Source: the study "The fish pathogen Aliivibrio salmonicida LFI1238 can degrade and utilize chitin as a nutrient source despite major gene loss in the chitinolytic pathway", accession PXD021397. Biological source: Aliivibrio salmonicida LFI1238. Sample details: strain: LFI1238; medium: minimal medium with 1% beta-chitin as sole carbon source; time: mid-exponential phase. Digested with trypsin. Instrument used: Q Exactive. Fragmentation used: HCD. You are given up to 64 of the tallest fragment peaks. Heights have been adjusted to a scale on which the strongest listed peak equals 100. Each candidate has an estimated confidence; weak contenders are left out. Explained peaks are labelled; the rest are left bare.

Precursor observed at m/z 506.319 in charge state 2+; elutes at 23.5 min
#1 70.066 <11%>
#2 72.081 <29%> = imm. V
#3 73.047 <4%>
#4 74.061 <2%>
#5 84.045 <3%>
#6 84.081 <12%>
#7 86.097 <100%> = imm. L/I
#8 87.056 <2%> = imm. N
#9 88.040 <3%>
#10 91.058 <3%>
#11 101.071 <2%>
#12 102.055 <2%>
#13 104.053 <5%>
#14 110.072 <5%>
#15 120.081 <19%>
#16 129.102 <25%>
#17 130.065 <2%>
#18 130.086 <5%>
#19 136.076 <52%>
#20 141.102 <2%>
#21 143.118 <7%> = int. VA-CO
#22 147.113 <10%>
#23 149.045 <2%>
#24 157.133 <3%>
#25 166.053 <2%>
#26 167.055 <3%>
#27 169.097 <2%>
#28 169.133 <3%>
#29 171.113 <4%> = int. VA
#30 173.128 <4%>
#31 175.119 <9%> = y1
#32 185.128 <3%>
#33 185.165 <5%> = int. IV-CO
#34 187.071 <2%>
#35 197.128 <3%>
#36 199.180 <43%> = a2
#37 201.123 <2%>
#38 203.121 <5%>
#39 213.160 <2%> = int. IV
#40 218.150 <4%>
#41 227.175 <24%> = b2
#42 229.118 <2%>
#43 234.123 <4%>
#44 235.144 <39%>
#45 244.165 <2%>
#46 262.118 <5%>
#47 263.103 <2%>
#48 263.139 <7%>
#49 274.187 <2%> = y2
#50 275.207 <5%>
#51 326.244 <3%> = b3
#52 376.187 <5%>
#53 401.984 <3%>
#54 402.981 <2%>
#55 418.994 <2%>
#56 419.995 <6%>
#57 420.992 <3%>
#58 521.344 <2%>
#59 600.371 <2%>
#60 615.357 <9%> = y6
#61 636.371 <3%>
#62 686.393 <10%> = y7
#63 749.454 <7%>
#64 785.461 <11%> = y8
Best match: IIVAGANVVR [confident, 99%]
Modifications: none
Molecular formula: C45H82N14O12
Theoretical neutral mass: 1010.6237 Da
Bonds covered: 5 of 9
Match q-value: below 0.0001
Protein: Pyruvate kinase (pykA, B6ERK0)
Residues: 27-36
Neutral mass: 1010.623 Da